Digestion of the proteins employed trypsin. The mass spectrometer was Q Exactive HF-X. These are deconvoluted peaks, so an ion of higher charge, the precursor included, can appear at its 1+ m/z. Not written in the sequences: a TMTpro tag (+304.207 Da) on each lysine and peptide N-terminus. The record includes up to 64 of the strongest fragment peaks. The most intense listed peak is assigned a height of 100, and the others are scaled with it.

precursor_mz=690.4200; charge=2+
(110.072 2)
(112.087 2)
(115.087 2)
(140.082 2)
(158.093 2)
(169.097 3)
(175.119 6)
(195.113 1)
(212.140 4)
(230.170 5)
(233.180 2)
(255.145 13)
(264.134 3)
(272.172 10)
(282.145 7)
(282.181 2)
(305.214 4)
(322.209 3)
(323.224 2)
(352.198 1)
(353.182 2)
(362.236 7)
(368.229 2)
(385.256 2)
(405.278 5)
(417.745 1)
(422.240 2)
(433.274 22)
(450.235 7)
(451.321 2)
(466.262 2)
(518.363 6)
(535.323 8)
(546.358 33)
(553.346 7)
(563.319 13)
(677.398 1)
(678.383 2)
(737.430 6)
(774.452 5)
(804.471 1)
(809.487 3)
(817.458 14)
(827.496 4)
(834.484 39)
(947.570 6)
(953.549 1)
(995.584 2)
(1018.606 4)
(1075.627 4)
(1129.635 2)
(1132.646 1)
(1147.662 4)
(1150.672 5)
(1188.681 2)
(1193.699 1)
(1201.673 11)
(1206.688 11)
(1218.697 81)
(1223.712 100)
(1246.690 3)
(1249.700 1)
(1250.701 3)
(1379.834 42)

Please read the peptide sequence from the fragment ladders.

The precursor ion (m/z 690.4200, charge 2+) has a neutral mass of 1378.825 Da.

y series from the C-terminal end, starting value H2O + H+ (19.018):
y1 175.119: +156.101 = R
y2 272.172: +97.053 = P
y3 385.256: +113.084 = L/I
y5 553.346: +168.090 = a gap that fits A + P (order open)
y7 737.430: +184.084 = a gap that fits P + S (order open)
y8 834.484: +97.054 = P
y9 947.570: +113.086 = L/I
y10 1018.606: +71.036 = A
From the final y ion to the whole peptide (MH+): 361.23 = G with the terminal +304.21

b-ion series, N-terminus onward, starting at 1.007 (a proton):
b1 362.236: +361.229 = G with the terminal +304.21
b2 433.274: +71.038 = A
b3 546.358: +113.084 = L/I
b? 827.496: +281.138 = an unassigned stretch
b? 995.584: +168.088 = a gap that fits A + P (order open)
Step from the last b ion to MH+ less water: 366.24 = an unassigned stretch

Combined: GALP{184.084}{168.088}LPR. These steps give only the mass of each gap. Any L could be I.

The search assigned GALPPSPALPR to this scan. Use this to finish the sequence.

The gap of 184.084 is PS, calculated 184.085.
The gap of 168.088 is PA, calculated 168.090.
Total: 1378.826 Da calculated, 1378.825 Da from the precursor.

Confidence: 0.99
Assigned peaks: immonium R-NH3 (112.087); y1-NH3 (158.093); y1 (175.119); y2-NH3 (255.145); internal PPS-H2O (264.134); y2 (272.172); internal PPS (282.145); internal ALP (282.181); tag ion (305.214); internal PSPA (353.182); b1 (362.236); y3-NH3 (368.229); y3 (385.256); a2 (405.278); y8++ (417.745); b2 (433.274); internal PPSPA (450.235); a3 (518.363); b3 (546.358); y5 (553.346); internal PPSPAL (563.319); y7 (737.430); b6-H2O (809.487); y8-NH3 (817.458); b6 (827.496); y8 (834.484); y9 (947.570); b8 (995.584); y10 (1018.606); precursor (1379.834)